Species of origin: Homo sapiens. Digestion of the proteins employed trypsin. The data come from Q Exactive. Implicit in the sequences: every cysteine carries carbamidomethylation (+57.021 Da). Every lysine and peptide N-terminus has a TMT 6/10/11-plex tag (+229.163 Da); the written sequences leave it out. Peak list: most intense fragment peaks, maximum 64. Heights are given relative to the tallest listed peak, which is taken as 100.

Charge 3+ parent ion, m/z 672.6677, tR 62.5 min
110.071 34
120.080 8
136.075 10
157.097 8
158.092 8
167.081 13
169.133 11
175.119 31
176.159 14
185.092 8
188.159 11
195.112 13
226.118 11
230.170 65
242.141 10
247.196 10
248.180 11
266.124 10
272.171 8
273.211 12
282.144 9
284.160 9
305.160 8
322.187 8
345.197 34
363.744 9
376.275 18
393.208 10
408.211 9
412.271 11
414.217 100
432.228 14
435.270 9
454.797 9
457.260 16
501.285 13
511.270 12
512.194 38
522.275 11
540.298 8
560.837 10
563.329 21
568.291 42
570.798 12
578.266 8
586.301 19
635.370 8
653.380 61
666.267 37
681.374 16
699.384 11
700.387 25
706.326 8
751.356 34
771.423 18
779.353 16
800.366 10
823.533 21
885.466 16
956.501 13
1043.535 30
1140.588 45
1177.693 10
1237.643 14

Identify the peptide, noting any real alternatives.
DS(+79.97)PGIPPSANAHQLFR
P(correct): 99%

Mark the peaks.
175.119 (y1) | 322.187 (y2) | 435.270 (y3) | 563.329 (y4) | 700.387 (y5) | 771.423 (y6) | 885.466 (y7) | 956.501 (y8) | 1043.535 (y9) | 522.275 (y9^2+) | 1140.588 (y10) | 570.798 (y10^2+) | 1237.643 (y11) | 345.197 (b1) | 512.194 (b2) | 666.267 (b4) | 779.353 (b5) | 158.092 (y1-NH3) | 305.160 (y2-NH3) | 414.217 (b2-H3PO4) | 511.270 (b3-H3PO4) | 568.291 (b4-H3PO4) | 681.374 (b5-H3PO4) | 751.356 (a5) | 157.097 (internal-PS-CO) | 167.081 (internal-PS-H2O) | 185.092 (internal-PS) | 195.112 (internal-PP) | 266.124 (internal-HQ) | 282.144 (internal-PPS) | 578.266 (internal-PSANAH) | 110.071 (imm. H) | 120.080 (imm. F) | 230.170 (intact tag)

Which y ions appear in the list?
y1, y2, y3, y4, y5, y6, y7, y8, y9, y10 and y11.

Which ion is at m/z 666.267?
m/z 666.267 is b4: the first 4 residues (DSPG), charge 1+.

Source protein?
Ribosomal protein S6 kinase alpha-3 (RPS6KA3, P51812), residues 368 to 383.

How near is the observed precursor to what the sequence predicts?
-0.8 ppm, based on a calculated m/z of 672.6682.